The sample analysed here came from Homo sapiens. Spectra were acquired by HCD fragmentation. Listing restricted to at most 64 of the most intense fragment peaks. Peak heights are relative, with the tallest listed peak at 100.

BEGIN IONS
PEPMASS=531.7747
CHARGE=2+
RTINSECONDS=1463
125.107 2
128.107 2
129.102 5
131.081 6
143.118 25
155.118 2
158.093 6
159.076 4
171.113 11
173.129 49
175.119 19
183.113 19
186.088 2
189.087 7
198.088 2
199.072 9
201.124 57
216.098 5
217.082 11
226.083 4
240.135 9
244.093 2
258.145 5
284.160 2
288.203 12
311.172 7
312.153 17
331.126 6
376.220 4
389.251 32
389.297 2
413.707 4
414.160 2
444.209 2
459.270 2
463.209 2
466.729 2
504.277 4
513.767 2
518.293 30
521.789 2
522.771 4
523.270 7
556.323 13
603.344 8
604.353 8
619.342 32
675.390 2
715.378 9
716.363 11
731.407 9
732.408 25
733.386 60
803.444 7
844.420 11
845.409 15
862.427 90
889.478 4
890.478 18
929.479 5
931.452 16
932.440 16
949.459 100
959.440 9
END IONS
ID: ISENTETLR (confidence 0.99)
Chemical formula: C43H75N13O18
Calculated monoisotopic mass: 1061.5353 Da
Precursor mass error: -0.4 ppm
Neutral mass: 1061.535 Da
Stretches of unproven order: none
Fragment annotation:
y1-NH3 158.093
a2 173.129
y1 175.119
b2-H2O 183.113
int SE-CO 189.087
int NT-H2O 198.088
int SE-H2O 199.072
b2 201.124
int NT 216.098
int SE 217.082
int EN-H2O 226.083
int EN 244.093
y2 288.203
b3-H2O 312.153
int SEN 331.126
y3 389.251
b4 444.209
y4 518.293
parent-H2O++ 522.771
y5 619.342
y6-H2O 715.378
y6-NH3 716.363
y6 733.386
y7-H2O 844.420
y7 862.427
y8-H2O 931.452
y8-NH3 932.440
y8 949.459